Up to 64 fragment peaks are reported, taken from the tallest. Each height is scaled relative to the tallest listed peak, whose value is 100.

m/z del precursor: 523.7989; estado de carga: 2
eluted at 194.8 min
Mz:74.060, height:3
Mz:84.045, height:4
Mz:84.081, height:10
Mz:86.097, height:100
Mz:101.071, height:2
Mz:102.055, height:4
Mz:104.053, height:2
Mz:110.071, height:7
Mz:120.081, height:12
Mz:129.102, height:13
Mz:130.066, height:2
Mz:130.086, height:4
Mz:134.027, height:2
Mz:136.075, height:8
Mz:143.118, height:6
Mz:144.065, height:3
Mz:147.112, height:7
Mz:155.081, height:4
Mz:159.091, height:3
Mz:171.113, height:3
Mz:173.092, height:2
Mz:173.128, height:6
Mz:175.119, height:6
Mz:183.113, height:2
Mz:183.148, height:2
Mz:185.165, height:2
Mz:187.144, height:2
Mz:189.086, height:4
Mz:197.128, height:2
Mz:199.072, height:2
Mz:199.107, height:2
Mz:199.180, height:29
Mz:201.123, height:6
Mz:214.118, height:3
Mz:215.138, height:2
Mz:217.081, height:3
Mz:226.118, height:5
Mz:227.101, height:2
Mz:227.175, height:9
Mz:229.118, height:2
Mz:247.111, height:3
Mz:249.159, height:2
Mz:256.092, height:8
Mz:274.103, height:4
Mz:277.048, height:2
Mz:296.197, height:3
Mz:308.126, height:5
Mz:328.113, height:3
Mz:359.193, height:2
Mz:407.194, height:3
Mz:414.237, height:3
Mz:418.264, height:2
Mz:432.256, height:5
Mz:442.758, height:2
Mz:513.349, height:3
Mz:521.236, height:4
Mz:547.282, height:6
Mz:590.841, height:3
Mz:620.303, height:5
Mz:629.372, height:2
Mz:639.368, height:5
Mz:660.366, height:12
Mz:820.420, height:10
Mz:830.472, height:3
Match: LLSIVNVC[Carboxymethyl]K [0.99]
PTMs: carboxymethylation on C8 | Calculated monoisotopic mass: 1045.5842 Da | Precursor error: -0.9 ppm | Intensity explained: 57% | Backbone bonds with an ion: 6 of 8 | Residues the ladder does not order: S3-I4
Explained peaks: K-NH3 immonium 84.081; L/I immonium 86.097; y1-H2O 129.102; y1-NH3 130.086; y1 147.112; int(LS-CO) 173.128; int(LS-H2O) 183.113; a2 199.180; int(LS) 201.123; int(VN) 214.118; b2 227.175; b3-H2O 296.197; y2 308.126; y3 407.194; int(SIVN) 414.237; y4 521.236; y5 620.303; y7 820.420

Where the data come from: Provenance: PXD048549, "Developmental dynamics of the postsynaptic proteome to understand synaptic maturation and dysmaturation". The study's record names Callithrix jacchus and Mus musculus. Conditions of this sample: health: normal; time: adult; extract: postsynaptic density fraction. Protein digestion was performed with trypsin. These are HCD spectra acquired on Q Exactive HF-X.